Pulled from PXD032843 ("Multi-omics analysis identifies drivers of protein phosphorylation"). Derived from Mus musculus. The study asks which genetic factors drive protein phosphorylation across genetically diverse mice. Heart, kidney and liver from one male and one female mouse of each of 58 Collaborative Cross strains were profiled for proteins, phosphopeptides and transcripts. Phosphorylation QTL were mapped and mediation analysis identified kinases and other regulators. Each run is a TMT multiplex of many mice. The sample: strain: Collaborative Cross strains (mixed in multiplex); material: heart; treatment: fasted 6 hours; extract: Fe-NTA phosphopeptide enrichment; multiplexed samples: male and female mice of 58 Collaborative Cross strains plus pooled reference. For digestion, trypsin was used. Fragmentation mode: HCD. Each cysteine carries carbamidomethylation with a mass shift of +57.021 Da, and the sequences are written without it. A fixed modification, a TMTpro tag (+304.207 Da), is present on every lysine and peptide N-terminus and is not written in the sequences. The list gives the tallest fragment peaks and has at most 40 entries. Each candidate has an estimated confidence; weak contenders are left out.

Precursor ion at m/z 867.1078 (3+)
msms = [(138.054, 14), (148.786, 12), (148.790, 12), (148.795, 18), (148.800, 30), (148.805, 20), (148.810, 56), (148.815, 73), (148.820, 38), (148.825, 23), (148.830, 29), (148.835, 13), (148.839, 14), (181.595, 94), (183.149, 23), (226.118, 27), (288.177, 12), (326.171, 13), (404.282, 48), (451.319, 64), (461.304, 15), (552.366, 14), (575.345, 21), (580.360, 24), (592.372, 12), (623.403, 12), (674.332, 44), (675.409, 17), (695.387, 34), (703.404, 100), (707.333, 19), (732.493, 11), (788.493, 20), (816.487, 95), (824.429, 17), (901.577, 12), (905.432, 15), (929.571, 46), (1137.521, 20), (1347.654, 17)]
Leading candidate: VGNQLIPQPLDS[+79.9663]EEDEK
Assignment confidence: secure, 99%
Could also be: none
Calculated monoisotopic mass: 2598.3075 Da
Explained intensity: 53%
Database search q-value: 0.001
Protein match: Protein-L-isoaspartate O-methyltransferase domain-containing protein 1 (Pcmtd1, P59913)
Residues the ladder does not order: P7-E13
Interpreted peaks: internal-PQ 226.12 | internal-PLD 326.17 | b1 404.28 | y1 451.32 | b2 461.30 | b3 575.35 | y2 580.36 | y9-H3PO4++ 674.33 | a4 675.41 | y3 695.39 | b4 703.40 | a5 788.49 | b5 816.49 | y4 824.43 | a6 901.58 | b6 929.57 | y7-H3PO4 1137.52 | y9-H3PO4 1347.65